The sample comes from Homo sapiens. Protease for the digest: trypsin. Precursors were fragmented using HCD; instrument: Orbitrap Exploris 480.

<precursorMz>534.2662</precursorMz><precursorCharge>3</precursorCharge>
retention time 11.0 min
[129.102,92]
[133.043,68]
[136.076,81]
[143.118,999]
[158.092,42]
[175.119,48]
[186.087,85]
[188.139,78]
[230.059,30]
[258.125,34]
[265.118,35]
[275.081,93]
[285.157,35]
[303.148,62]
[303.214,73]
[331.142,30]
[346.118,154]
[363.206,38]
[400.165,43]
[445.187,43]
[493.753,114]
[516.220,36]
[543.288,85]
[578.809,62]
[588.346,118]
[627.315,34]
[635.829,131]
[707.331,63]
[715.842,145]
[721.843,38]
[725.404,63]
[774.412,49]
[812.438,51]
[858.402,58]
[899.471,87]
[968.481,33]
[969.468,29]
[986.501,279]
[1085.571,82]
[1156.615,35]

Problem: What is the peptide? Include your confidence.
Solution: (cam)-IC(cam)NAVSSSHGLDRK, 0.85

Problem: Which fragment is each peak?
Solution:
129.102: y1-H2O
133.043: immonium C(cam)
143.118: a1
158.092: NA-CO internal
186.087: NA internal
275.081: C(cam)N internal
285.157: NAV internal
303.148: a2
303.214: y2
331.142: b2
346.118: C(cam)NA internal
363.206: y6 2+
445.187: b3
493.753: y9 2+
516.220: b4
543.288: y10 2+
578.809: y11 2+
588.346: y5
627.315: y12-NH3 2+
635.829: y12 2+
707.331: y13-NH3 2+
715.842: y13 2+
725.404: y6
812.438: y7
899.471: y8
968.481: y9-H2O
969.468: y9-NH3
986.501: y9
1085.571: y10
1156.615: y11